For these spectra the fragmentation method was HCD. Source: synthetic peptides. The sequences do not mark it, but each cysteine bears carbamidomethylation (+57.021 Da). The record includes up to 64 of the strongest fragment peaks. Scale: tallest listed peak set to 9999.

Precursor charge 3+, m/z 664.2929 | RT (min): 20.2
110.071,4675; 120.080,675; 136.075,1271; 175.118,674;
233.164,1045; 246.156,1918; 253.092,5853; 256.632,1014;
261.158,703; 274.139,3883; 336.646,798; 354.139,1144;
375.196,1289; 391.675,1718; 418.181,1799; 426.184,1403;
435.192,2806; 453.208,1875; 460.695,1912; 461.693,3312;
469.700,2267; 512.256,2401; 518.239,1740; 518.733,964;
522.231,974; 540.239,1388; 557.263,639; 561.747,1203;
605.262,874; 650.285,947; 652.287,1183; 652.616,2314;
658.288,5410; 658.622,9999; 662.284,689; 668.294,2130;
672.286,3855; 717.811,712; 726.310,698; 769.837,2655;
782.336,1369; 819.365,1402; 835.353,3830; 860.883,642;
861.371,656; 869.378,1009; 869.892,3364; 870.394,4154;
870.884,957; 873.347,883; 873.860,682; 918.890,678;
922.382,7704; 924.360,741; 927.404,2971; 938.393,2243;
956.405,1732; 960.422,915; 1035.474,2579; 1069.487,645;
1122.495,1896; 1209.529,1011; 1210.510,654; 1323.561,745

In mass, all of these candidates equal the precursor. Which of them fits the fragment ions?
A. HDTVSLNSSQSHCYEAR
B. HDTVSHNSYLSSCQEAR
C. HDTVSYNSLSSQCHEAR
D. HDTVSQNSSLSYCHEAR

The answer is D, HDTVSQNSSLSYCHEAR. Matching b and y ions: 18 for A, 14 for B, 17 for C and 36 for D.

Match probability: 99%
Marked peaks:
ion	m/z
parent-NH3+++	658.622
y7	922.382
b2	253.092
parent-H2O+++	658.288
H immonium	110.071
y15++ 13C	870.394
y5	672.286
y6	835.353
y15++	869.892
y7++	461.693
y16++	927.404
b8++	435.192
y13++	769.837
y8	1035.474
y4	512.256
b9-H2O++	469.700
b9-H2O	938.393
b6	668.294
y2	246.156
y9	1122.495
b4	453.208
y6++	418.181
y8++	518.239
b9	956.405
b7++	391.675
b8-H2O++	426.184
y14++	819.365
b5	540.239
b7	782.336
y3	375.196
Y immonium	136.075
y9++	561.747
b3	354.139
y4++	256.632
y10	1209.529
b8	869.378
b5-H2O	522.231
b6-H2O	650.285
b15++	873.347
y10++	605.262
y5++	336.646
y11	1323.561
y12-NH3++	717.811
y12++	726.310
y11++	662.284
y16-NH3++	918.890
y1	175.118
y15-NH3++	861.371
b10	1069.487
y15-H2O++	860.883